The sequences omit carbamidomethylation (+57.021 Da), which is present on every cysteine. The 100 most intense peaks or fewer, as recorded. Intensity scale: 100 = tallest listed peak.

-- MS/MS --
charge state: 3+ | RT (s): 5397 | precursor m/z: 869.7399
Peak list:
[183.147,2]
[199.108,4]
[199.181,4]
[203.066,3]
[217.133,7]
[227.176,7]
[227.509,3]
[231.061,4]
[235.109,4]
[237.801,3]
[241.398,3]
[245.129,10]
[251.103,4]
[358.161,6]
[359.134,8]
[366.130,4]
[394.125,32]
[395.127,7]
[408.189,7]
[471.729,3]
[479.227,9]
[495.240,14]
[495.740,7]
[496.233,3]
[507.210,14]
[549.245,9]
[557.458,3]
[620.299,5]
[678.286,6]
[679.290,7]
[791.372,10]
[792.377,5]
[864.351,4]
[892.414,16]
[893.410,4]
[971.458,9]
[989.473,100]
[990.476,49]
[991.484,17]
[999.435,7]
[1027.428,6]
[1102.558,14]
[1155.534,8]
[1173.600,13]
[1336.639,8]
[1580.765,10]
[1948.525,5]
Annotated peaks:
549.245	y4
678.286	y5
791.372	y6
892.414	y7
989.473	y8
495.240	y8^2
1102.558	y9
1173.600	y10
1580.765	y13
231.061	b2
394.125	b3
507.210	b4
620.299	b5
864.351	b7
1027.428	b8
971.458	y8-H2O
203.066	a2
366.130	a3
999.435	a8
199.108	internal PT
199.181	internal IL-CO
217.133	internal PF-CO
227.176	internal IL
235.109	internal YA
245.129	internal PF
358.161	internal LED
408.189	internal YPF
479.227	internal PFYA
395.127	b3 M+1
495.740	y8^2 M+1
792.377	y6 M+1
893.410	y7 M+1
990.476	y8 M+1
991.484	y8 M+2
Sequences that fit:
#1 DDYILEDYPFYALPTLEMNER (99%)
Chemical formula: C119H171N25O39S
Calculated mass: 2606.1887 Da
Intensity explained: 88%
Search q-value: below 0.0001
Measured neutral mass: 2606.198 Da
Order not shown by the fragments: E6-D7, P9-Y11, M18-R21

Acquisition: The digesting enzyme was trypsin. Precursor fragmentation: HCD.